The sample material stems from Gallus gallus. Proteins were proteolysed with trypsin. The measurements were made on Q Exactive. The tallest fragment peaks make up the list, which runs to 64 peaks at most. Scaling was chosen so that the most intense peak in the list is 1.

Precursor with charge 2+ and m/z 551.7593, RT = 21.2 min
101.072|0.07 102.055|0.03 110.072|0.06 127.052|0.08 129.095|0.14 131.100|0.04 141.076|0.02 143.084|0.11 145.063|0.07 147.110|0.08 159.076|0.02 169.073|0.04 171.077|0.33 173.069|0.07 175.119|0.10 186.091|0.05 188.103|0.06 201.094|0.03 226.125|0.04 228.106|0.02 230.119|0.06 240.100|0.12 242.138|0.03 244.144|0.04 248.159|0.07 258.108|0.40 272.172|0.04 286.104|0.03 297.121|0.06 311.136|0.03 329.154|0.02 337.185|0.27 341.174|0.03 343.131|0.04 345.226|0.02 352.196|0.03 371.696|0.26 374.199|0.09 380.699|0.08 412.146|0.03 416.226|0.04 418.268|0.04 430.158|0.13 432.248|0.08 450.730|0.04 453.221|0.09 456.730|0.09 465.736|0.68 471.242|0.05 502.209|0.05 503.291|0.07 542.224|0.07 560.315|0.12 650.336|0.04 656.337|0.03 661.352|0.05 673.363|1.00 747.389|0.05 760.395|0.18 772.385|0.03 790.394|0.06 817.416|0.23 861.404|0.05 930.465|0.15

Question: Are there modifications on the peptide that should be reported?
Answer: Yes, it is modified: oxidation on P3 and oxidation on P6.

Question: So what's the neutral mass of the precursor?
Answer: 1101.504 Da [(m/z − 1.00728) × 2].

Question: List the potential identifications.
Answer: GDP[Oxidation]GSP[Oxidation]GASGLR - fairly confident

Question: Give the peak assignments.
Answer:
145.063	a2
159.076	int. AS
171.077	int. P[Oxidation]G
175.119	y1
258.108	a3
286.104	b3
337.185	y7²⁺
345.226	y3
371.696	y8-H2O²⁺
380.699	y8²⁺
412.146	b5-H2O
430.158	b5
456.730	y10-H2O²⁺
465.736	y10²⁺
503.291	y5
560.315	y6
656.337	y7-NH3
673.363	y7
760.395	y8
817.416	y9
930.465	y10